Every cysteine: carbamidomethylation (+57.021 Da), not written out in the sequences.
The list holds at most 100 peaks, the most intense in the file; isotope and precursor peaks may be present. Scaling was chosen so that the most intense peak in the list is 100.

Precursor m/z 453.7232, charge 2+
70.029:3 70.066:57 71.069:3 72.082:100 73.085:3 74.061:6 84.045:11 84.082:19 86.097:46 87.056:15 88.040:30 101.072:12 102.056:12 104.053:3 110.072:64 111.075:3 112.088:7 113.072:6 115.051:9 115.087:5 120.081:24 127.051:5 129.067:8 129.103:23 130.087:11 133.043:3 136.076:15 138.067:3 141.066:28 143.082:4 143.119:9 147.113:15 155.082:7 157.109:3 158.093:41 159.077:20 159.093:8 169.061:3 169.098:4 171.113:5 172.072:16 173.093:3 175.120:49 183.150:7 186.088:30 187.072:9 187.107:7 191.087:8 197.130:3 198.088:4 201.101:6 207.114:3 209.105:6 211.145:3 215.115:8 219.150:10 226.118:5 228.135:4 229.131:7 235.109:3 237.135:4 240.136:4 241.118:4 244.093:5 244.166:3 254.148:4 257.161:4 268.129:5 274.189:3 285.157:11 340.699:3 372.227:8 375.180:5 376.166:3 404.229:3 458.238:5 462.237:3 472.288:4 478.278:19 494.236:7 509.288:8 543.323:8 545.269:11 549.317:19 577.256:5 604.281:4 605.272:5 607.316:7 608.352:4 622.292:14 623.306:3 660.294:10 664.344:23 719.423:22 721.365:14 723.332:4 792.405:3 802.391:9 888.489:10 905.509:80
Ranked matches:
  GGGADAGFVR, probability 0.99
Modifications: none
Formula: C38H59N13O13
Precursor mass error: -4.1 ppm
Matched intensity: 34%
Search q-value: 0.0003
Taxon: Streptomyces rimosus
Precursor neutral mass: 905.432 Da
Order not shown by the fragments: G7-F8
Ion assignments: [(175.120, "y1"), (274.189, "y2"), (478.278, "y4"), (549.317, "y5"), (664.344, "y6"), (792.405, "y8"), (115.051, "b2"), (172.072, "b3"), (157.109, "y1-H2O"), (158.093, "y1-NH3"), (257.161, "y2-NH3"), (404.229, "y3-NH3"), (87.056, "a2"), (186.088, "int. GGA"), (244.093, "int. GAD"), (72.082, "imm(V)"), (88.040, "imm(D)"), (112.088, "imm(R-NH3)"), (120.081, "imm(F)"), (73.085, "imm(V) isotope")]

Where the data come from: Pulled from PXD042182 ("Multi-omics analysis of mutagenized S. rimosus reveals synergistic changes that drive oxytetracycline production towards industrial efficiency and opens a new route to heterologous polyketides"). The sample was obtained from Streptomyces rimosus subsp. rimosus. Recorded for this sample: material: cells. The enzyme used for digestion was trypsin. Which instrument? Q Exactive HF. Fragment m/z values are singly charged equivalents where a charge could be assigned, and as recorded otherwise.